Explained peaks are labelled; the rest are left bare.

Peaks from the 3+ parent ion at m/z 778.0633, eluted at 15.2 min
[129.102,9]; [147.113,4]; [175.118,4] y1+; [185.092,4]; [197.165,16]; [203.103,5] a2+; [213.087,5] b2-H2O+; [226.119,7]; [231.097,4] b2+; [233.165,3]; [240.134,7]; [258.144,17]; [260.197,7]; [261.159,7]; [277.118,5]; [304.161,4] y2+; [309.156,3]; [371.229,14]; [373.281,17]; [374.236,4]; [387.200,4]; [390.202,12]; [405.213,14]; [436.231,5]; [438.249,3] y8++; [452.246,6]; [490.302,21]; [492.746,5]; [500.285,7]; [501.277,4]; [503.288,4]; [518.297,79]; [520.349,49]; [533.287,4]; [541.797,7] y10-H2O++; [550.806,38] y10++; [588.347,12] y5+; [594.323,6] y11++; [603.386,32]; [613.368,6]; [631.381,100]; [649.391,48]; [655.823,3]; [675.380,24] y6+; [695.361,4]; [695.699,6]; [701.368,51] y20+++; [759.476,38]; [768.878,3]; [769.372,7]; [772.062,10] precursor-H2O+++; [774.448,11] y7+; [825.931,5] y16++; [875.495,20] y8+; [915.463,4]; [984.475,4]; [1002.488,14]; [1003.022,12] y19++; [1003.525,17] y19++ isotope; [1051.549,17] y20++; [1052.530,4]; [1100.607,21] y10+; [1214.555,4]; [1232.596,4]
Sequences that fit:
#1 ETPPEKGGFTTSPQTVSGVKER, probability 0.99
Modifications: none
Elemental formula: C100H162N28O36
Calculated mass: 2331.1707 Da
Cleavages seen: 11 of 21
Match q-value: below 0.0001
Taxon: Akkermansia muciniphila
Precursor neutral mass: 2331.168 Da

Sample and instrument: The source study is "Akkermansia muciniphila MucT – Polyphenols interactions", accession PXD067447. The material is from Akkermansia muciniphila ATCC BAA-835. Experimental condition: strain: MucT (ATCC BAA-835); material: cells; medium: basal medium; treatment: vehicle control; time: 21 h. Enzymatic digestion was performed using trypsin. Instrument = Orbitrap Exploris 480; fragmentation = HCD.